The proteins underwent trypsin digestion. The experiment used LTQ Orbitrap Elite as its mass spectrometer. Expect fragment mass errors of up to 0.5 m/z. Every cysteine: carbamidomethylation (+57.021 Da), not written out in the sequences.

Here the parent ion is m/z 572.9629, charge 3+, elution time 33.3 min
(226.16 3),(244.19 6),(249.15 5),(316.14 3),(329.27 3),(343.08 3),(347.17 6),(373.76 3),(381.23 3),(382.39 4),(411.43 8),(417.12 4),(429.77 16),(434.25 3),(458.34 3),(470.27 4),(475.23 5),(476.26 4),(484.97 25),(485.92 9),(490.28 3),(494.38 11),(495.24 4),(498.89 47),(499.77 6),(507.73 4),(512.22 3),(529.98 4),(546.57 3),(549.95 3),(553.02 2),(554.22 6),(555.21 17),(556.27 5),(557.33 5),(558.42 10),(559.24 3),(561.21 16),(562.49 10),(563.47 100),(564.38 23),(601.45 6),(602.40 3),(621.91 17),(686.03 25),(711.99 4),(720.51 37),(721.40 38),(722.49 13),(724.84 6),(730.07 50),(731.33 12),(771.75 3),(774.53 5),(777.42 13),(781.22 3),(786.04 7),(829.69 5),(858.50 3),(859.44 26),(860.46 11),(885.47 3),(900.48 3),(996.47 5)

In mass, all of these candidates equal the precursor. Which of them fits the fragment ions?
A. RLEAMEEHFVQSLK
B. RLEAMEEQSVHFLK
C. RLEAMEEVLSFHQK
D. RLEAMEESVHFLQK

Answer: A
b and y ions matched in the spectrum: 18 for A, 11 for B, 13 for C and 13 for D.

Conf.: high
Peak identities:
y3	347.17
y4	475.23
y6	721.40
y7	858.50
y7++	429.77
y8++	494.38
b4	470.27
b5	601.45
b7	859.44
b8	996.47
b8++	498.89
b10++	621.91
b11++	686.03
b13++	786.04
y3-H2O	329.27
b3-H2O	381.23
b9-H2O++	563.47
b12-H2O++	720.51
b5 isotope	602.40
y6 isotope	722.49
b7 isotope	860.46